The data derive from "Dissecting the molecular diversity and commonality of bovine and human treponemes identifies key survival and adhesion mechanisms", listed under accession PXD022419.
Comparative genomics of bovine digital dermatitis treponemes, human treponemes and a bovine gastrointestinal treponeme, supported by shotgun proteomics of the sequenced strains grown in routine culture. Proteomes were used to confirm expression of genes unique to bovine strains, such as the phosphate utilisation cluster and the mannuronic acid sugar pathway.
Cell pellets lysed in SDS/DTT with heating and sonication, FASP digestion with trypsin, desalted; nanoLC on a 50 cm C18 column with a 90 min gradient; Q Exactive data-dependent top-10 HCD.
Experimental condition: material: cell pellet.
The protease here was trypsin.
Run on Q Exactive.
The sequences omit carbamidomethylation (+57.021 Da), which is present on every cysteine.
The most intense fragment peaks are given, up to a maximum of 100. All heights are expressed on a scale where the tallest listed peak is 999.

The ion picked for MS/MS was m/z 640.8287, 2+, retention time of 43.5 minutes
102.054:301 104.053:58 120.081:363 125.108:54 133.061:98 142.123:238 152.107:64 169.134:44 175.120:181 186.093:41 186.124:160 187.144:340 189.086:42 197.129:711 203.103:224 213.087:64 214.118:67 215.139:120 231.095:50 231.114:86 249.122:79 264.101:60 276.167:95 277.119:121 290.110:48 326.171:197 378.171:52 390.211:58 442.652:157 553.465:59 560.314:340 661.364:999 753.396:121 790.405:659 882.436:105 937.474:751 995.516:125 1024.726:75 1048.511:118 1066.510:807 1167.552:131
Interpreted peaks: 661.364: y6, 1066.510: y9, 937.474: y8, 197.129: b2-H2O, 790.405: y7, 120.081: Imm-F, 560.314: y5, 187.144: a2, 102.054: Imm-E, 326.171: b3-H2O, 175.120: y1, 1167.552: y10, 277.119: int EF, 215.139: b2, 1048.511: y9-H2O, 276.167: y2, 249.122: int EF-CO, 390.211: y3
Ranked matches:
  LTEFETGLNTR - high, 99%
Formula: C55H89N15O20
Error: +1.6 ppm
Share of listed intensity explained: 75%
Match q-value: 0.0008
Protein match: Uncharacterized protein (HMPREF9195_00429, A0AA87NTM1)
Location: 334-344
Precursor neutral mass: 1279.643 Da
Residues whose order the peaks leave open: G7-L8